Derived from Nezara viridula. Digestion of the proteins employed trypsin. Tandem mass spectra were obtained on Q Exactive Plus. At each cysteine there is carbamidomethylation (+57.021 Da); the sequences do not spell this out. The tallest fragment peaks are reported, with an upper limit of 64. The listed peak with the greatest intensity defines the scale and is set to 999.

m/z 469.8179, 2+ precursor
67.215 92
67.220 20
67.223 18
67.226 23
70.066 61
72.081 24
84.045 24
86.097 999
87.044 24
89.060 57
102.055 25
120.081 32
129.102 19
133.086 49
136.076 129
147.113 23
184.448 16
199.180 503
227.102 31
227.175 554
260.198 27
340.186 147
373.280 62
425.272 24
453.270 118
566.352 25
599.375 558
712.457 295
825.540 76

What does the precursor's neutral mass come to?
937.621 Da; that is (m/z − 1.00728) times 2.

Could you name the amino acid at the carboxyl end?
K, lysine.

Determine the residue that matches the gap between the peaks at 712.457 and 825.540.
The spacing of 113.083 matches leucine or isoleucine (L/I), whose residue mass is 113.084.

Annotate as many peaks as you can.
70.07 = imm. P, 84.05 = imm. E-H2O, 86.10 = imm. L/I, 102.06 = imm. E, 129.10 = y1-H2O, 147.11 = y1, 199.18 = a2, 227.10 = internal PE, 227.18 = b2, 260.20 = y2, 340.19 = internal IPE, 373.28 = y3, 453.27 = internal LIPE, 566.35 = b5, 599.38 = y5, 712.46 = y6, 825.54 = y7

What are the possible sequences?
ILIPELLK 99%

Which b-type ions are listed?
b2 and b5.

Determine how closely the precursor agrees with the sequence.
The error is 0.0 ppm relative to the theoretical m/z of 469.8179.

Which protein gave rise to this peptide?
Probable methylthioribulose-1-phosphate dehydratase (NEZAVI_LOCUS1407, A0A9P0E829), residues 8 to 15.